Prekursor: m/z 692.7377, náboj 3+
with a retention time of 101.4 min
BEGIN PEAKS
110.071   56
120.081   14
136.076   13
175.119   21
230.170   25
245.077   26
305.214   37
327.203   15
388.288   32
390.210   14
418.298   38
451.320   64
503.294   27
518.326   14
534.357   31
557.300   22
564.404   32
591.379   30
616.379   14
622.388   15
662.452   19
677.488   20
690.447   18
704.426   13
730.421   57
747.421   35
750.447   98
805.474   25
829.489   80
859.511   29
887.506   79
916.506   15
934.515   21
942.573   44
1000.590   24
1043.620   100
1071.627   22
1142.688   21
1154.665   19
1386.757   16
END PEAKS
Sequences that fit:
#1 TK(+304.21)GVDEVTIVNILTNR (confident, 99%)
Molecular formula: C84[13C]7H159N23[15N]2O29
Calculated mass: 2075.1911 Da
Bond coverage: 13 of 15
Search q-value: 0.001
Organism: Mus musculus
Assignments:
175.119 → y1
245.077 → int. DE
305.214 → cleaved tag
327.203 → int. IVN
390.210 → y3
503.294 → y4
534.357 → b2
591.379 → b3
616.379 → y5
662.452 → a4
690.447 → b4
704.426 → int. K(+304.21)GVD
730.421 → y6
805.474 → b5
829.489 → y7
916.506 → b6-H2O
934.515 → b6
942.573 → y8
1043.620 → y9
1142.688 → y10
1386.757 → y12

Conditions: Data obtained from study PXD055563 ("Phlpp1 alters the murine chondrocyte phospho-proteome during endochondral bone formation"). The biological material was derived from Mus musculus. Experimental condition: material: chondrocytes; extract: total protein (unenriched); fraction: 07. The enzyme used for digestion was trypsin. Measurements were performed with Orbitrap Fusion Lumos as the instrument.